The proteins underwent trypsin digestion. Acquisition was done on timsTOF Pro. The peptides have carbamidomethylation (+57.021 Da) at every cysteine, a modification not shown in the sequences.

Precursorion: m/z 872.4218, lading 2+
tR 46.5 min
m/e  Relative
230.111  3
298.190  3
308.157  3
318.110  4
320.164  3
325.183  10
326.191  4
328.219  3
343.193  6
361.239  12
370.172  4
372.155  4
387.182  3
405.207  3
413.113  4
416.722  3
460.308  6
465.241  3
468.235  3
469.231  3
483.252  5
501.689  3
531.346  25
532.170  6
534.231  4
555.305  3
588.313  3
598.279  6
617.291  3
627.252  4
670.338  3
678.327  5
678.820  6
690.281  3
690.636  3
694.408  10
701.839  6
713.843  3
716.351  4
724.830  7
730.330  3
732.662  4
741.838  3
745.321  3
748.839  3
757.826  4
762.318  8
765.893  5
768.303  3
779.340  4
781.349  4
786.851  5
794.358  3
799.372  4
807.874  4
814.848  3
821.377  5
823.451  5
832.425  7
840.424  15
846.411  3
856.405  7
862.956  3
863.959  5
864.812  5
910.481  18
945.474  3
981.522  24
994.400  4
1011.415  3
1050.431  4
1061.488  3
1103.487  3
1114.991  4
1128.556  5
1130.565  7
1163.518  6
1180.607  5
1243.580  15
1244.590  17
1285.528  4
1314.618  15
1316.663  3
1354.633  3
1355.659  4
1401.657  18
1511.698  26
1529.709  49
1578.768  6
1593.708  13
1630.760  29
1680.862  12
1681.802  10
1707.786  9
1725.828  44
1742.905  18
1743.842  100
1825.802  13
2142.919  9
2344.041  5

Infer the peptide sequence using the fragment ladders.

The 2+ precursor at m/z 872.4218 corresponds to a neutral mass of 1742.829 Da.

With water plus a proton (19.018) as the starting point, the y ladder from the C-terminus reads:
y? 361.239: +342.221 = a stretch that the mass alone does not identify
y? 460.308: +99.069 = V
y? 531.346: +71.038 = A
y? 694.408: +163.062 = Y
y? 823.451: +129.043 = E
y? 910.481: +87.030 = S
y? 981.522: +71.041 = A
y? 1128.556: +147.034 = M(+15.99)
y? 1243.580: +115.024 = D
y? 1314.618: +71.038 = A
y? 1401.657: +87.039 = S
y? 1529.709: +128.052 = Q
y? 1630.760: +101.051 = T
Final y -> MH+: 113.08 = L/I

Series: b; read from: N-terminus; start: a proton (1.007):
b? 343.193: +342.186 = a gap consistent with R + W
b? 1050.431: +707.238 = a stretch that the mass alone does not identify

Partial sequence: LTQSADM(+15.99)ASEYAV{342.221}. Mass does not tell L from I, so L stands for either.

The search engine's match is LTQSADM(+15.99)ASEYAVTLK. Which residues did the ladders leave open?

342.221 Da is TLK, whose residues add up to 342.227.
The peptide's calculated mass is 1742.840 Da.

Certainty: confident, 99%
Peak labels:
m/z 361.239: y3+
m/z 460.308: y4+
m/z 531.346: y5+
m/z 694.408: y6+
m/z 823.451: y7+
m/z 910.481: y8+
m/z 981.522: y9+
m/z 1128.556: y10+
m/z 1243.580: y11+
m/z 1314.618: y12+
m/z 1401.657: y13+
m/z 1529.709: y14+
m/z 1630.760: y15+
m/z 343.193: b3+
m/z 1050.431: b10+
m/z 1511.698: y14-H2O+
m/z 325.183: b3-H2O+
m/z 483.252: b5-H2O+
m/z 598.279: b6-H2O+
m/z 745.321: b7-H2O+
m/z 840.424: parent-CH4SO++
m/z 1743.842: parent+
m/z 1244.590: y11+ iso1